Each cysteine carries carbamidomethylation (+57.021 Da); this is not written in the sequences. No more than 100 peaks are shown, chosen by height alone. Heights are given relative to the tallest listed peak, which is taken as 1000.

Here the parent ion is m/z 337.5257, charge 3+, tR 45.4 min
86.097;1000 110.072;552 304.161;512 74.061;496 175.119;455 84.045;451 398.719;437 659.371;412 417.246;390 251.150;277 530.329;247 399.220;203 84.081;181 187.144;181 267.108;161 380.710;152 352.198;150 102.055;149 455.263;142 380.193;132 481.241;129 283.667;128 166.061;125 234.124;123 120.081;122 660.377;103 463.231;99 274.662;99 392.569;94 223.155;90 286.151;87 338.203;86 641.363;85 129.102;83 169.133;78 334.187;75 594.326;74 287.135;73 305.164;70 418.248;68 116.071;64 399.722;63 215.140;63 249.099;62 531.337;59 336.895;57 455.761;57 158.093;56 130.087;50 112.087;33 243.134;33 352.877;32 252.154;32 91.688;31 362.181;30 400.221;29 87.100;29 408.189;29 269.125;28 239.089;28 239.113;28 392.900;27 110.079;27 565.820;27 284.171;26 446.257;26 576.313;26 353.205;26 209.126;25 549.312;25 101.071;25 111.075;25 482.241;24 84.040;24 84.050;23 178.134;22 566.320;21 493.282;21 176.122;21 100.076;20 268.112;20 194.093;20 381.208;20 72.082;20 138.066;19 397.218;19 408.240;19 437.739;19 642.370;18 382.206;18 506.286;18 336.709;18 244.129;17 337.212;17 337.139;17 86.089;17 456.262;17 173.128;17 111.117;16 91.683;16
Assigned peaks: 74.061 -> a1 | 84.045 -> immonium E-H2O | 86.097 -> immonium L/I | 87.100 -> immonium L/I isotope | 102.055 -> immonium E | 110.072 -> immonium H | 111.075 -> immonium H isotope | 112.087 -> immonium R-NH3 | 158.093 -> y1-NH3 | 175.119 -> y1 | 176.122 -> y1 isotope | 187.144 -> a2 | 209.126 -> y3^2 | 215.140 -> b2 | 223.155 -> internal LH-CO | 239.113 -> internal HE-CO | 243.134 -> internal EL | 249.099 -> internal HE-H2O | 251.150 -> internal LH | 252.154 -> internal LH isotope | 267.108 -> internal HE | 268.112 -> internal HE isotope | 286.151 -> y2-H2O | 287.135 -> y2-NH3 | 304.161 -> y2 | 305.164 -> y2 isotope | 334.187 -> b3-H2O | 352.198 -> b3 | 353.205 -> b3 isotope | 362.181 -> internal LHE-H2O | 380.193 -> internal LHE | 398.719 -> y6^2 | 399.220 -> y6^2 isotope | 399.722 -> y6^2 2nd isotope | 400.221 -> y6^2 3rd isotope | 417.246 -> y3 | 418.248 -> y3 isotope | 446.257 -> y7-H2O^2 | 455.263 -> y7^2 | 455.761 -> y7^2 isotope | 456.262 -> y7^2 2nd isotope | 463.231 -> b4-H2O | 481.241 -> b4 | 482.241 -> b4 isotope | 530.329 -> y4 | 531.337 -> y4 isotope | 576.313 -> b5-H2O | 594.326 -> b5 | 641.363 -> y5-H2O | 642.370 -> y5-H2O isotope | 659.371 -> y5 | 660.377 -> y5 isotope
Potential peptides:
1) TLHELLER [99%]
Elemental formula: C44H75N13O14
Monoisotopic mass: 1009.5556 Da
Mass error: -0.4 ppm
Matched intensity: 79%
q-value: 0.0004
Protein: SAM and SH3 domain-containing protein 3 (SASH3, O75995)
Location: 256-263
Taxon: Homo sapiens
Measured neutral mass: 1009.555 Da
Residues whose order the peaks leave open: none

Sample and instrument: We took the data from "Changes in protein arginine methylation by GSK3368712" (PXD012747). Sample organism: Homo sapiens. The peptides result from digestion with trypsin. Peptides were fragmented with HCD.